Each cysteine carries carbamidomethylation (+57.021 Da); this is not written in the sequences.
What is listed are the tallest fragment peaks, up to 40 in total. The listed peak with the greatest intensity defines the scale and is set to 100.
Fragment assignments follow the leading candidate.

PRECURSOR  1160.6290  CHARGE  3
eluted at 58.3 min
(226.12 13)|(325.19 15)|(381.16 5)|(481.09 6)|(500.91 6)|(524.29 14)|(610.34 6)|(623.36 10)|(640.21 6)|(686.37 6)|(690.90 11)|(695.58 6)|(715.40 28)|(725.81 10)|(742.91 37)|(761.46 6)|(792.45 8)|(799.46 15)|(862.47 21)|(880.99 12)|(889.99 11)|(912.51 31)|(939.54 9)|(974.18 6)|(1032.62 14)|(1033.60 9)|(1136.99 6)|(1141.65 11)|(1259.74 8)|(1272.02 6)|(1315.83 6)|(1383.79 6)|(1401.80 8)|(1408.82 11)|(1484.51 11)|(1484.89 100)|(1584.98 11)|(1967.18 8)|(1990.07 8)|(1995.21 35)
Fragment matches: 715.40 [y7]; 862.47 [y8]; 742.91 [y14++]; 792.45 [y15++]; 912.51 [b8]; 325.19 [internal VPQ]
Best candidate: IKQDSNLIGPEGGVLSSTVVPQVQAVFPEGALTK picked at isotope +1 (prob. 60%)
Observed mass: 3478.865 Da (M+1 peak)

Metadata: Source organism: Homo sapiens. Proteolysis was carried out with trypsin. Fragmentation was carried out by HCD.